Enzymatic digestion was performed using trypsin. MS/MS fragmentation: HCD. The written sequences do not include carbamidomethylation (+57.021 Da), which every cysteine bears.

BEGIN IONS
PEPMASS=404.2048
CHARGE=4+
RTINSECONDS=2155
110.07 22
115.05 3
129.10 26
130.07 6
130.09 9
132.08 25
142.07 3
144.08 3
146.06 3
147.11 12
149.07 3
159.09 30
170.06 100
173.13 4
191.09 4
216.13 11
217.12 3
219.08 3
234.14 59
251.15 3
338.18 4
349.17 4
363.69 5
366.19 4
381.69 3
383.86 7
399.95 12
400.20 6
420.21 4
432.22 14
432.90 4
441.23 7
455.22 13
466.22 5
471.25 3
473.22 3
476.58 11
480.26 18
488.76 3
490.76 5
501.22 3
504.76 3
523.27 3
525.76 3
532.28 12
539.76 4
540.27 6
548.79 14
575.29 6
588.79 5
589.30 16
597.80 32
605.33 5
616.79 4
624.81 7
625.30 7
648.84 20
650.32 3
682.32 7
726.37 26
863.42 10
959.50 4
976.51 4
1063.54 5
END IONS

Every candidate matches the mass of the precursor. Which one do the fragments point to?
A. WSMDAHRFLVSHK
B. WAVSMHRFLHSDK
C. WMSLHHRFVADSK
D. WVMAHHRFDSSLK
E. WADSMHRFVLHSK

It's C: WMSLHHRFVADSK. Number of matched b and y ions: 3 for A, 3 for B, 12 for C, 3 for D and 3 for E.

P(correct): 99%
Peak labels:
ion	m/z
immonium H	110.07
y1-H2O	129.10
y1-NH3	130.09
y1	147.11
immonium W	159.09
internal-MS-CO	191.09
y2-H2O	216.13
y2-NH3	217.12
internal-MS	219.08
y2	234.14
internal-LH	251.15
internal-SLH	338.18
y3	349.17
y9+++	366.19
prec-NH3++++	399.95
prec-NH3++++ M+1	400.20
y4	420.21
y11+++	432.90
b7-NH3++	466.22
y8-H2O++	471.25
y12+++	476.58
y8++	480.26
y9-NH3++	540.27
y9++	548.79
y10++	605.33
b10-NH3++	624.81
y11++	648.84
b11-NH3++	682.32
y8	959.50